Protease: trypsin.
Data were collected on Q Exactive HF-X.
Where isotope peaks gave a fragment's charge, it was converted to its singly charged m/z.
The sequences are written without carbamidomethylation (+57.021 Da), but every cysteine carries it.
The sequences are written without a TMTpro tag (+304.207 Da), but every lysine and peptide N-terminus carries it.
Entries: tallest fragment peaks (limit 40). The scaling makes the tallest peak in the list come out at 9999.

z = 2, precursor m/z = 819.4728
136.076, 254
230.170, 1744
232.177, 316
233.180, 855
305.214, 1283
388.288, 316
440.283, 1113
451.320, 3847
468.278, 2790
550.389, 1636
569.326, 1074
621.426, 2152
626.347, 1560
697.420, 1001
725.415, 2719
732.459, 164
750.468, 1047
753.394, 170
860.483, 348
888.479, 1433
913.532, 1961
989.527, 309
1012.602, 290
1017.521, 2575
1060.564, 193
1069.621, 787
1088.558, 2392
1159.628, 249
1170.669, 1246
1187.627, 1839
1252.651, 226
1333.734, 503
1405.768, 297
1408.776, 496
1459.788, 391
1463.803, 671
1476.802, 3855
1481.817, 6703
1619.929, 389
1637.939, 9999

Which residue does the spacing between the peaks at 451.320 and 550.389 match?
A gap of 99.069 fits valine (V), residue mass 99.068.

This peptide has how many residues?
9 residues in total.

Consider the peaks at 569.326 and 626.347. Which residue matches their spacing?
The gap comes to 57.021. The residue that fits is glycine (G), residue mass 57.021.

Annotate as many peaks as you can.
{"y1": 451.320, "y2": 550.389, "y3": 621.426, "y4": 750.468, "y5": 913.532, "y6": 1012.602, "y7": 1069.621, "y8": 1170.669, "b1": 468.278, "b2": 569.326, "b3": 626.347, "b4": 725.415, "b5": 888.479, "b6": 1017.521, "b7": 1088.558, "b8": 1187.627, "y4-H2O": 732.459, "a1": 440.283, "a4": 697.420, "a5": 860.483, "a6": 989.527, "a7": 1060.564, "a8": 1159.628, "prec": 1637.939, "immonium Y": 136.076, "cleaved tag": 305.214}

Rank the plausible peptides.
YTGVYEAVK - 0.99

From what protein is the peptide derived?
Malate dehydrogenase (MDH1, A0A9F2R429), residues 206 to 214.

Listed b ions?
b1, b2, b3, b4, b5, b6, b7 and b8.